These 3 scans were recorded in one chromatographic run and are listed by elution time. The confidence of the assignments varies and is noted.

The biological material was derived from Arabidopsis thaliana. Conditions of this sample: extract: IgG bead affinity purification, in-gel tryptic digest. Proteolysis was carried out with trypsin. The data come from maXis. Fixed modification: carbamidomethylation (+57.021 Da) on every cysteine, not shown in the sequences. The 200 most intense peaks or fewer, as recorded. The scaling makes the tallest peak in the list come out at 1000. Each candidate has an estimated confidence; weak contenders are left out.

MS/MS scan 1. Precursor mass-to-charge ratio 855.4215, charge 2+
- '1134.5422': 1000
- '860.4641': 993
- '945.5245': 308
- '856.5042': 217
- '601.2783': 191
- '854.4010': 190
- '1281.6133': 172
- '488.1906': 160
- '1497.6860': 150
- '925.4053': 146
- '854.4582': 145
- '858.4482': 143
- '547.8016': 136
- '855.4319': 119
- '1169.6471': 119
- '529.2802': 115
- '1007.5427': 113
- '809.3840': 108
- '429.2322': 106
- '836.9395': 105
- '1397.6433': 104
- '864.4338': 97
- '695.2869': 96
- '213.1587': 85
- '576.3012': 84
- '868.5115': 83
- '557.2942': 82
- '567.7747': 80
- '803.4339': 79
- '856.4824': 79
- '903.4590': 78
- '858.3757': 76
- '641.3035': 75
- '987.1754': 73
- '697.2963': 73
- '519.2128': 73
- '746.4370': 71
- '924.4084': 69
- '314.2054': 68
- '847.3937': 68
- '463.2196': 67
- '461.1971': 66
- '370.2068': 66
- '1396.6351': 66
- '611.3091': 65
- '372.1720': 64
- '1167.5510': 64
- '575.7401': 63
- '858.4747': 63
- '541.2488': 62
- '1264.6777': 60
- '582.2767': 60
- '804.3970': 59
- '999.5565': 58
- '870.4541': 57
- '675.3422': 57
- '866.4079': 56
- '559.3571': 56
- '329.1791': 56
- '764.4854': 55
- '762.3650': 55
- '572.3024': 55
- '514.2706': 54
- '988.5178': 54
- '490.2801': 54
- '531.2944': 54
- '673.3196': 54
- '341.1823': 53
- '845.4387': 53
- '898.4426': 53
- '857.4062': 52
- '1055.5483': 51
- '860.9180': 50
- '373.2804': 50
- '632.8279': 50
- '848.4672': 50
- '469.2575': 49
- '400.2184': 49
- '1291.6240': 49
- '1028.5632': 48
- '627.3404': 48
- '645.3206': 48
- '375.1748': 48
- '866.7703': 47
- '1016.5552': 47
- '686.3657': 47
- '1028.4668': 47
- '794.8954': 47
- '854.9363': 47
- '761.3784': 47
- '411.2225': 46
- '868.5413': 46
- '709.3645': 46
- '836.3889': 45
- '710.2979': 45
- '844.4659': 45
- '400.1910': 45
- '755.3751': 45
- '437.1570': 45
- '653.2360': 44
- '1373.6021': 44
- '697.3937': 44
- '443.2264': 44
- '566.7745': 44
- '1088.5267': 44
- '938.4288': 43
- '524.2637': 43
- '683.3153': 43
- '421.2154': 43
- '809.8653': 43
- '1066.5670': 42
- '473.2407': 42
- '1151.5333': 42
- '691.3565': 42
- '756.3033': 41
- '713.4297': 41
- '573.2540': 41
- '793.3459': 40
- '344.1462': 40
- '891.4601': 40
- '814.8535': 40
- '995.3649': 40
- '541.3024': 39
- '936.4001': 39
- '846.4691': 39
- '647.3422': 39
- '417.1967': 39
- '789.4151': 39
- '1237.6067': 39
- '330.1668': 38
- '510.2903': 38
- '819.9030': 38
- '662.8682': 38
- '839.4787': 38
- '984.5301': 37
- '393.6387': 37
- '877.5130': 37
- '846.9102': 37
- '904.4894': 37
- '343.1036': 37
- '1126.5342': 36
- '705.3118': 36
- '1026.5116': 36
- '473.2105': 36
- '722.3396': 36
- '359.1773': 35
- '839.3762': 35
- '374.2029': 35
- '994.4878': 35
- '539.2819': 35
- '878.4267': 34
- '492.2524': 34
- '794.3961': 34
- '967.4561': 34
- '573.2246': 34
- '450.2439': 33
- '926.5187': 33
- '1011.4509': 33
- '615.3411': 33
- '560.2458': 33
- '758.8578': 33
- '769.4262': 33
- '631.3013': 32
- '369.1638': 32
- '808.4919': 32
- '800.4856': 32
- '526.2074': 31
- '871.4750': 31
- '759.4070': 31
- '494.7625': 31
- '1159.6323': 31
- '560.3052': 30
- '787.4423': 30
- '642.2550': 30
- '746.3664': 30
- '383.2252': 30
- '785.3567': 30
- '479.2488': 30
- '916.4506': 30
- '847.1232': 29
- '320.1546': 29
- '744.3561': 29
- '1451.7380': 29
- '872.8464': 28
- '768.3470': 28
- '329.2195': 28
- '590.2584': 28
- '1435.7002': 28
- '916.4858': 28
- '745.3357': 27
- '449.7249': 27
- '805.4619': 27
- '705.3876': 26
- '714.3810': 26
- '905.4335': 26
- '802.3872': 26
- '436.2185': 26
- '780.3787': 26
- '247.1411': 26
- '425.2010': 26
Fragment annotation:
* 809.3840 = y6+
* 924.4084 = y7+
* 1134.5422 = y9+
* 567.7747 = y9++
* 1281.6133 = y10+
* 641.3035 = y10++
* 1396.6351 = y11+
* 1497.6860 = y12+
* 213.1587 = b2+
* 314.2054 = b3+
* 429.2322 = b4+
* 576.3012 = b5+
* 411.2225 = b4-H2O+
* 846.9102 = precursor-NH3++
* 330.1668 = internal-LTD
* 344.1462 = internal-DLD
* 473.2407 = internal-DFPI
* 1397.6433 = y11+ isotope
Best match: VLTDFPIDLDQYDR (probable, 90%)
Theoretical neutral mass: 1708.8308 Da
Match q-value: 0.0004

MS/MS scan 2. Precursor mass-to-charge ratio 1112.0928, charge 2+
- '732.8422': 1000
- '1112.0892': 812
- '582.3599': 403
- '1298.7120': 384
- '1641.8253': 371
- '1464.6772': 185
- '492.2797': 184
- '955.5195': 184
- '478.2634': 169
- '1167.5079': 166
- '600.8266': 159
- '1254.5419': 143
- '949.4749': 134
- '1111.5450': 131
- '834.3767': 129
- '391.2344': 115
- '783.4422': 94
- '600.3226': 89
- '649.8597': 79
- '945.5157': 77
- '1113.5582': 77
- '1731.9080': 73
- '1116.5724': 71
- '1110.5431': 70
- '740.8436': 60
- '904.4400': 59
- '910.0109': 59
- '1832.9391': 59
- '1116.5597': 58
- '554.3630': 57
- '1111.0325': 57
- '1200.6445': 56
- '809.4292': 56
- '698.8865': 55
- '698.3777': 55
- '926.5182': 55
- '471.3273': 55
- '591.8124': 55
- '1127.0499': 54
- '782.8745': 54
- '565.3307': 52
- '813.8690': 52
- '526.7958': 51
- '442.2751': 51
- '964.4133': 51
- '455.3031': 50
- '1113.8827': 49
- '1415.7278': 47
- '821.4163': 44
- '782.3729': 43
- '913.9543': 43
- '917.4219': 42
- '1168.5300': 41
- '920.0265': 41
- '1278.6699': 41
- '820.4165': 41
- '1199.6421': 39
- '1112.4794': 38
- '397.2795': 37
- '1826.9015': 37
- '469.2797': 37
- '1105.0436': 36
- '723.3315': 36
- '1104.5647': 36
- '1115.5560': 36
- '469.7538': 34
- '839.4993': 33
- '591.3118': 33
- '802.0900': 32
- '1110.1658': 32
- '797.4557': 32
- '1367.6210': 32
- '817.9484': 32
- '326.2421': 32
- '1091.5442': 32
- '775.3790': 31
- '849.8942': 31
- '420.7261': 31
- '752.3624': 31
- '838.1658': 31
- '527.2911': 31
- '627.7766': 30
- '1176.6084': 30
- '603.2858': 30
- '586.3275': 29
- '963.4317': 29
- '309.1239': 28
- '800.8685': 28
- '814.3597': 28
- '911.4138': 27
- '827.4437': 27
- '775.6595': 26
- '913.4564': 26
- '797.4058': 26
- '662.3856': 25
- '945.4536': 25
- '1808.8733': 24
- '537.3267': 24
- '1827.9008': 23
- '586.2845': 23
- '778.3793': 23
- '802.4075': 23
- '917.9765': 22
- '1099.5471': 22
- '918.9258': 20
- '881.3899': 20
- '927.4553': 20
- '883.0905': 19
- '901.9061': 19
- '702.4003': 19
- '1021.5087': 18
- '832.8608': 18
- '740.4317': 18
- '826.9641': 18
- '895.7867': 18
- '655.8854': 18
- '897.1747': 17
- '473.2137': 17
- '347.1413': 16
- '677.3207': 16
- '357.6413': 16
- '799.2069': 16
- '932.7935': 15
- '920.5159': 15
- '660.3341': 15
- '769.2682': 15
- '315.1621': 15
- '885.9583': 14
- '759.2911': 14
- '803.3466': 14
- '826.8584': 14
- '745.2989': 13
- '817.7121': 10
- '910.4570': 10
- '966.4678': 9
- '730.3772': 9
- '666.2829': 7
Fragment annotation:
* 391.2344 = y3+
* 492.2797 = y4+
* 662.3856 = y6+
* 945.5157 = y8+
* 1415.7278 = y12+
* 1641.8253 = y14+
* 821.4163 = y14++
* 1826.9015 = y16+
* 913.9543 = y16++
* 949.4749 = y17++
* 326.2421 = b3+
* 397.2795 = b4+
* 582.3599 = b6+
* 1278.6699 = b12+
* 1731.9080 = b16+
* 1832.9391 = b17+
* 565.3307 = b6-NH3+
* 554.3630 = a6+
* 1112.0892 = precursor++
* 1827.9008 = y16+ isotope
Best match: LVIAGQPEQLDNPWGITPFK (probable, 90%)
Theoretical neutral mass: 2222.1736 Da
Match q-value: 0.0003

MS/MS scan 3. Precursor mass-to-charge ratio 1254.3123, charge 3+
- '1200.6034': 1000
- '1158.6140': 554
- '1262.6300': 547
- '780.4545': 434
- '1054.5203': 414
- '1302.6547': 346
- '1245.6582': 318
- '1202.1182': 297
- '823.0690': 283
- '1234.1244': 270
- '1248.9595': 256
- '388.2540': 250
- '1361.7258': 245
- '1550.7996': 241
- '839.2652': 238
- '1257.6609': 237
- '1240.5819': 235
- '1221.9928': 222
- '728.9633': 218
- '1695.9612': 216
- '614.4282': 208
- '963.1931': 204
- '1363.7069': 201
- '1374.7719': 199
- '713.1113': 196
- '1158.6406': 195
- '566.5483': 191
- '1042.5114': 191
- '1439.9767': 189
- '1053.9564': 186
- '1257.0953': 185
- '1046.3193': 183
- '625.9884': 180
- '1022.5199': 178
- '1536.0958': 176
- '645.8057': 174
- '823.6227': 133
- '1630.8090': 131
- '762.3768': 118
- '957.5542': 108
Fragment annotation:
* 388.2540 = y3+
* 614.4282 = y5+
* 957.5542 = y8+
* 1361.7258 = y12+
* 1158.6140 = b11+
* 1257.6609 = b12+
* 1042.5114 = b10-NH3+
Best match: GALNLSEVQFVVLDEADQMLQVGFAEDVEIILQK (possible, 60%) / another sequence or form (possible, 40%)